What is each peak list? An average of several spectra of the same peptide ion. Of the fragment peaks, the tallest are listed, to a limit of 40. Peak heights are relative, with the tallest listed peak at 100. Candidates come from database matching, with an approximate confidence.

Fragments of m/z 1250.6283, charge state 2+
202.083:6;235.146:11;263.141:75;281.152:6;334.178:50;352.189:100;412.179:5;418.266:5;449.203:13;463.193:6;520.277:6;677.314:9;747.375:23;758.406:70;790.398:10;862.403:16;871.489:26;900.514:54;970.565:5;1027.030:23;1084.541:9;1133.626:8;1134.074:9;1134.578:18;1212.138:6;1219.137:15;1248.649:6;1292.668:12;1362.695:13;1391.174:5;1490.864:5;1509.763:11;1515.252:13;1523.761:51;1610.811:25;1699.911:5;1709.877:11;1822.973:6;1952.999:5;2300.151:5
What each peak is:
758.406,y7
334.178,b3
871.489,y8
449.203,b4
1362.695,y12
790.398,b7
677.314,b6
1133.626,y10
1248.649,y11
418.266,y4
970.565,y9
1952.999,y17
412.179,int(PNEA)
Leading candidate: YGLDVELVTF[+0.9840]NDYVLPNEALSK
P(correct): 99%
Competing matches: nothing close
Calculated mass: 2499.2421 Da; Intensity explained: 30%; From protein: D-methionine-binding lipoprotein MetQ (metQ, P28635); Organism: Escherichia coli

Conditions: organism=Escherichia coli. Fragmentation method: HCD.